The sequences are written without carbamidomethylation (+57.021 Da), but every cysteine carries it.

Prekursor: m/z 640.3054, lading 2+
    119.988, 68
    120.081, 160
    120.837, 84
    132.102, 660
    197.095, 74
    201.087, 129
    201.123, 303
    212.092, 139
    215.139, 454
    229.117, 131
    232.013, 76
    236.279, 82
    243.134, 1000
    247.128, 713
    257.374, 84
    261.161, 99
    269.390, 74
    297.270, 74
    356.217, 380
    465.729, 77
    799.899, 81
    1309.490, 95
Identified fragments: 243.13 (b2), 247.13 (y2), 132.10 (y1), 215.14 (a2), 356.22 (b3), 120.08 (imm F), 229.12 (y2-H2O), 201.09 (int(AE)), 261.16 (int(LF))
Peptide: LELFGTGDAEDL, probability 0.90
Chemical formula: C56H86N12O22; Calculated mass: 1278.5980 Da; Bond coverage: 4 of 11

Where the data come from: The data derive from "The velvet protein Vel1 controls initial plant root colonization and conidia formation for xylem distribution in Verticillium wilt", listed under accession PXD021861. organism=Verticillium dahliae JR2. Digestion of the proteins employed trypsin. MS instrument: Q Exactive HF. Fragments with a clear isotope pattern were recalculated as singly charged ions.